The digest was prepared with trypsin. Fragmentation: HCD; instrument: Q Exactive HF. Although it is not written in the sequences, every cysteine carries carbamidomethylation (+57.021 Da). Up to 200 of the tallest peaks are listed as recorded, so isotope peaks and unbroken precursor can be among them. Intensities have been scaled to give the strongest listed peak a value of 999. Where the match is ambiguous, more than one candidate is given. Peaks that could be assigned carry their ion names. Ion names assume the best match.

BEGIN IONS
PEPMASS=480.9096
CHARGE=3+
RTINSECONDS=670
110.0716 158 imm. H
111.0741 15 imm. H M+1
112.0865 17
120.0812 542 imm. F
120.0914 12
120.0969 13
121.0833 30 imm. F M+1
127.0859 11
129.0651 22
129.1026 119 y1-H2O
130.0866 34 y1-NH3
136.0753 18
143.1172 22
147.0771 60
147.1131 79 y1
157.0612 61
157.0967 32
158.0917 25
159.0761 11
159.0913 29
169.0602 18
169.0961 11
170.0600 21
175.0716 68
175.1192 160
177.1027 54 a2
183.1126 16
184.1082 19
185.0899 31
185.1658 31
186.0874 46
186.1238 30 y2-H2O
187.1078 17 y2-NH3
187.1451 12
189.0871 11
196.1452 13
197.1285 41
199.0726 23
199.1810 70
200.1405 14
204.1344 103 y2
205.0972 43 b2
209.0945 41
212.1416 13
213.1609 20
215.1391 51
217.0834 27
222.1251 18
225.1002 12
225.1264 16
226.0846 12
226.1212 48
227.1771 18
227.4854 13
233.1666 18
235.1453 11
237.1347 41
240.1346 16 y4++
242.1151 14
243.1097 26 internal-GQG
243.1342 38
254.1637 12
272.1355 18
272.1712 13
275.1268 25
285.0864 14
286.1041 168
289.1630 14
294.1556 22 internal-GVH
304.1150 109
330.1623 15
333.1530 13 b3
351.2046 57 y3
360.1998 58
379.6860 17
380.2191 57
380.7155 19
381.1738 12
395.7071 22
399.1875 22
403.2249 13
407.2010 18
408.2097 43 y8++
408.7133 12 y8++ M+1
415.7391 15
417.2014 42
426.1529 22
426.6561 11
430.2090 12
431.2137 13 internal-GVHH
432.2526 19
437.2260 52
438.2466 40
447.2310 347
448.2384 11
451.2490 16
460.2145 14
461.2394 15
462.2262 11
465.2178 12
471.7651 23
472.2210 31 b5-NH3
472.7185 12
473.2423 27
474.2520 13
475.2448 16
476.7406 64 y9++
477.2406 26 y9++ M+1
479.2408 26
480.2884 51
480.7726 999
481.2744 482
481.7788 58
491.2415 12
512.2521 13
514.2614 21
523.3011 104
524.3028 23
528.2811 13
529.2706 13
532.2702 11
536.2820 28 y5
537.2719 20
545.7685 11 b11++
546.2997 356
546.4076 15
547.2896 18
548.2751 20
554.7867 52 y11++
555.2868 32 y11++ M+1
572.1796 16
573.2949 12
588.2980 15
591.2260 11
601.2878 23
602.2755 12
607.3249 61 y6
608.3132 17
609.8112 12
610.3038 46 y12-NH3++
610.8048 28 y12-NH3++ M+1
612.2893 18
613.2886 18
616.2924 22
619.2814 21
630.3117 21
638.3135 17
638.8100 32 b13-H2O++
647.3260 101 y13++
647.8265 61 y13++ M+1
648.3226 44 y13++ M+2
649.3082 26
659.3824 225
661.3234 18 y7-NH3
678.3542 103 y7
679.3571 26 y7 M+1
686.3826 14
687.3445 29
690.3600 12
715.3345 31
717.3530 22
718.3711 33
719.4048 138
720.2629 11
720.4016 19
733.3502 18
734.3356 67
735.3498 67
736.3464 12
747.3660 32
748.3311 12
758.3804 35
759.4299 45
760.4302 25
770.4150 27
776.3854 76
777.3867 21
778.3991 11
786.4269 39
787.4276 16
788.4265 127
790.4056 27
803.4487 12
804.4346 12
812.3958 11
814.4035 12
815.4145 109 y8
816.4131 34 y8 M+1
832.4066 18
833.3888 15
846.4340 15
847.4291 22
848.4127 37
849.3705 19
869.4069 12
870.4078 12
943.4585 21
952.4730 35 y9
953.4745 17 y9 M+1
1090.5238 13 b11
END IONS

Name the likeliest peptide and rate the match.
1. FGQGVHHAAGQFGK - 99%
Probably mixed in: SSELVSANR/2 at m/z 481.75, with 175.07 b2, 175.12 y1, 289.16 y2, 304.12 b3, 360.20 y3, 417.20 b4, 447.23 y4, 546.30 y5, 659.38 y6, 788.43 y7